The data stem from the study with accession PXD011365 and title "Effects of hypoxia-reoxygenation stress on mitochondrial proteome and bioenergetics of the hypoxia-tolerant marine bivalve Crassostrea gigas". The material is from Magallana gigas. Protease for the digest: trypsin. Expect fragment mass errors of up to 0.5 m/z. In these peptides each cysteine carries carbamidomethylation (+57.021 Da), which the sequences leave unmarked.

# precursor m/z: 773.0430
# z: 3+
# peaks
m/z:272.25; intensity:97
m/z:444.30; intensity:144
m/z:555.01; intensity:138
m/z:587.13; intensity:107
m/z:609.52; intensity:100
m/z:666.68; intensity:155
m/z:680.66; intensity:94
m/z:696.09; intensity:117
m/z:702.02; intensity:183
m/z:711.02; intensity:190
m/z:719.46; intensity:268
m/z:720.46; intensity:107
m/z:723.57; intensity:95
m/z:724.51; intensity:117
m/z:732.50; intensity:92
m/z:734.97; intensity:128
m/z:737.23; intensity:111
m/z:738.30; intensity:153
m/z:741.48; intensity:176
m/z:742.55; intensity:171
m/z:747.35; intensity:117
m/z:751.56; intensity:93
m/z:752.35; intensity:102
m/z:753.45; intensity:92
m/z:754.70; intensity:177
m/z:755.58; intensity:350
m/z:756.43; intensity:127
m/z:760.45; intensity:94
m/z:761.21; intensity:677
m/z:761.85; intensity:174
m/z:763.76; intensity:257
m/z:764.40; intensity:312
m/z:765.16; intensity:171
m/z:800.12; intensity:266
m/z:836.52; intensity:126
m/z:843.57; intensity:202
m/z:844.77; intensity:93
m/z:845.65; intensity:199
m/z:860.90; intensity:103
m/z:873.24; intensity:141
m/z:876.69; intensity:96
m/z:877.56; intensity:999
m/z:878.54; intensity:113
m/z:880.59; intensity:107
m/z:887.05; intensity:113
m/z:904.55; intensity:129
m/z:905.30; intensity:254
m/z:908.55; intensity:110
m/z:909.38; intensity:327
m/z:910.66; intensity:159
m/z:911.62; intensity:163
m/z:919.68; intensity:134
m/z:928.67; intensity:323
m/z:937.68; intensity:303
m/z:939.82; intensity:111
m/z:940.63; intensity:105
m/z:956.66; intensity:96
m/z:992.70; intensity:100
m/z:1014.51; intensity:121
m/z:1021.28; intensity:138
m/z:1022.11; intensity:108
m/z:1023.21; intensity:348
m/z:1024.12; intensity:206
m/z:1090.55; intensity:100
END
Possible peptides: {"EWQESGQLWVQQVSSTPATR": 0.90}
Mods: none; Theoretical neutral mass: 2316.1135 Da; Mass error: -2.7 ppm; Explained intensity: 18%; Bonds covered: 6 of 19; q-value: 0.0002; Precursor neutral mass: 2316.107 Da
Matched peaks: 444.30 = y4 or b3 | 680.66 = y12++ | 719.46 = y7 | 720.46 = y7 13C | 737.23 = y13++ | 800.12 = b13++ | 843.57 = b14++ | 873.24 = y16++ | 887.05 = b15++ | 928.67 = b16-H2O++ or y17-H2O++ | 937.68 = y17++ or b16++